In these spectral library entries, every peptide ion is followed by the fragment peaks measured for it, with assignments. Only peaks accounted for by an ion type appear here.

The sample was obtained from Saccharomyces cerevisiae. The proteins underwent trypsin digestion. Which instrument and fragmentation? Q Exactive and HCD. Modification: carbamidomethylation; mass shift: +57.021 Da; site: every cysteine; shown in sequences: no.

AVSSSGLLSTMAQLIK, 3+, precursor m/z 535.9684
129.101	26	y1-H2O
130.085	12	y1-NH3
143.117	100	a2
147.112	32	y1
171.112	41	b2
258.143	12	b3
260.195	25	y2
313.185	10	internal AQL
373.279	12	y3
414.196	10	b5-H2O
444.225	10	internal MAQL
501.337	10	y4
572.373	39	y5
703.411	28	y6
804.459	23	y7
891.492	42	y8
Match probability: 99%

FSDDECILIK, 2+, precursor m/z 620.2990
120.080	100	imm. F
129.102	16	y1-H2O
130.085	9	y1-NH3
147.112	15	y1
207.112	35	a2
217.096	4	b2-H2O
235.106	12	b2
260.195	9	y2
274.120	3	internal CI
373.278	13	y3
387.203	4	internal CIL
405.105	3	internal DEC
486.362	3	y4
520.131	8	internal DDEC
646.392	9	y5
775.433	3	y6
890.460	8	y7
1005.489	22	y8
1092.522	19	y9
Match probability: 99%